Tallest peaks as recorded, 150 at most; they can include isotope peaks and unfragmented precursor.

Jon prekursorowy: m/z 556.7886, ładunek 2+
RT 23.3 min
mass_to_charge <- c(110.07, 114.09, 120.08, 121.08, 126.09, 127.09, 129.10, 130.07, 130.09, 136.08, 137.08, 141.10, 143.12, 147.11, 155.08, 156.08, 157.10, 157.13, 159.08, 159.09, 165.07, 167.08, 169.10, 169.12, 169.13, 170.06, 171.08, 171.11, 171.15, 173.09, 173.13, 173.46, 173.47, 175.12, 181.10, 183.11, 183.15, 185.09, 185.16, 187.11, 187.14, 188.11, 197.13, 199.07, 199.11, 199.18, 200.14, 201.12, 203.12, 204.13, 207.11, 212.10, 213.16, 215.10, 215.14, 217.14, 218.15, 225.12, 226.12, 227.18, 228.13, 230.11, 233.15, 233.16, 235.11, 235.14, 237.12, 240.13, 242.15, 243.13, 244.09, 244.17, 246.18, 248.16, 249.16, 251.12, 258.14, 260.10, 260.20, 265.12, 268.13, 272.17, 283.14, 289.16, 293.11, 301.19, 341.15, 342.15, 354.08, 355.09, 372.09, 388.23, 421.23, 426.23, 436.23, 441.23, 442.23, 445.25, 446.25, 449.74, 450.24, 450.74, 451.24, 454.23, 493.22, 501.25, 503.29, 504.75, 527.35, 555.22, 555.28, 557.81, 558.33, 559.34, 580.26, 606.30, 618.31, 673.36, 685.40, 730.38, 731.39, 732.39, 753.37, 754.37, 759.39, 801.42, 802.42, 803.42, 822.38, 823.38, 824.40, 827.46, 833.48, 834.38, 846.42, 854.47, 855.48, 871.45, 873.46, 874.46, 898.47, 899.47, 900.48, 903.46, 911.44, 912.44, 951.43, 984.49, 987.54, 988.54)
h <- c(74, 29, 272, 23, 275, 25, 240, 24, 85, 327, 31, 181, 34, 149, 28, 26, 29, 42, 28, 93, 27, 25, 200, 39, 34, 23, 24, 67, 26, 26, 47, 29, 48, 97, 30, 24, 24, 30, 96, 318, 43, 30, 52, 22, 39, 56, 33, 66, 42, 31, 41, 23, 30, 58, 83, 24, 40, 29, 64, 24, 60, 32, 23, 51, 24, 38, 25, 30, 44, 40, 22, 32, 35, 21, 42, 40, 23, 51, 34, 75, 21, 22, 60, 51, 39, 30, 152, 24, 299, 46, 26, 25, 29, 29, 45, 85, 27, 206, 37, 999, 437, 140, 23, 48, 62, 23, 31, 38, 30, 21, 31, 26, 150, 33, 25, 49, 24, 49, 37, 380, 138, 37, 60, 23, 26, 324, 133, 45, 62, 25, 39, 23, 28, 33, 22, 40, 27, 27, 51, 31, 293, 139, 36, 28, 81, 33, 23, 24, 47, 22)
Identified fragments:
m/z 175.12: y1 +R
m/z 289.16: y3 +GG
m/z 388.23: y4 +V
m/z 445.25: y5 +G
m/z 673.36: y7 +DI
m/z 730.38: y8 +G
m/z 801.42: y9 +A
m/z 898.47: y10 +P
m/z 449.74: y10^2+
m/z 215.10: b2 +DV
m/z 441.23: y10-NH3^2+
m/z 187.11: a2
m/z 226.12: internal PAG
m/z 244.09: internal AGD
m/z 341.15: internal PAGD
m/z 454.23: internal PAGDI
m/z 188.11: a2 13C
m/z 342.15: internal PAGD 13C
m/z 446.25: y5 13C
m/z 450.24: y10^2+ 13C
m/z 450.74: y10^2+ 13C2
m/z 451.24: y10^2+ 13C3
m/z 731.39: y8 13C
m/z 732.39: y8 13C2
m/z 802.42: y9 13C
m/z 803.42: y9 13C2
m/z 899.47: y10 13C
m/z 900.48: y10 13C2
Top candidate: DVPAGDIGVGGR (almost certain, 99%)
PTMs: none; Elemental formula: C46H77N15O17; Calculated monoisotopic mass: 1111.5622 Da; Precursor error: +0.4 ppm; Bonds covered: 8 of 11; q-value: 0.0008; Residues whose order the peaks leave open: D1-V2, D6-I7

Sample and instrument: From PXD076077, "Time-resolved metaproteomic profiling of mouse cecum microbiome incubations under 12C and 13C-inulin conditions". The protein sample was treated with trypsin for digestion. The mass spectrometer used was Orbitrap Fusion, with HCD as the fragmentation method.